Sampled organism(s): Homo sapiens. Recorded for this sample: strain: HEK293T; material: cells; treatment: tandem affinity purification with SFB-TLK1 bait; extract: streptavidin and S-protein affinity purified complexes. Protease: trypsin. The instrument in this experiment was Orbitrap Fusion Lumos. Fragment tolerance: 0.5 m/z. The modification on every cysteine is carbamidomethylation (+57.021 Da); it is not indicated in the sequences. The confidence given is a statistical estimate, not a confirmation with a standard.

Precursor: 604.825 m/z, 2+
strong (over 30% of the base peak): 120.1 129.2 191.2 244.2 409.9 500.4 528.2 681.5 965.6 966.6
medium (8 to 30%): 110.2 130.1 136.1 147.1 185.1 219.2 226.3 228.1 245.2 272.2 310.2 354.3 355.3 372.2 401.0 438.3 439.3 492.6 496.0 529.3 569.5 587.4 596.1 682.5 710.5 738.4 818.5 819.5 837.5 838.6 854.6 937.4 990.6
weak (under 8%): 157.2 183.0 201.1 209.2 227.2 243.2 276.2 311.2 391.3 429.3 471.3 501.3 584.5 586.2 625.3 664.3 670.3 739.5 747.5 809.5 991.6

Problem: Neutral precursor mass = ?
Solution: In daltons, 1207.635, from (m/z − 1.00728) × 2.

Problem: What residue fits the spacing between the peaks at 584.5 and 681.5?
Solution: Gap of 97.0 observed, consistent with residue mass 97.1 for proline (P).

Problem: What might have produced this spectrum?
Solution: {"AFGDHPIVQPK": "99%"}

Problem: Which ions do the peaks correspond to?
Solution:
147.1 → y1
244.2 → y2
372.2 → y3
471.3 → y4
584.5 → y5
681.5 → y6
818.5 → y7
409.9 → y7(2+)
990.6 → y9
496.0 → y9(2+)
569.5 → y10(2+)
219.2 → b2
276.2 → b3
391.3 → b4
528.2 → b5
625.3 → b6
738.4 → b7
837.5 → b8
965.6 → b9
129.2 → y1-H2O
226.3 → y2-H2O
354.3 → y3-H2O
355.3 → y3-NH3
201.1 → b2-H2O
191.2 → a2
710.5 → a7
809.5 → a8
596.1 → precursor-H2O(2+)
110.2 → imm. H
120.1 → imm. F
529.3 → b5 13C
682.5 → y6 13C
739.5 → b7 13C
838.6 → b8 13C
966.6 → b9 13C
991.6 → y9 13C

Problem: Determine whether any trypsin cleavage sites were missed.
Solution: There are none.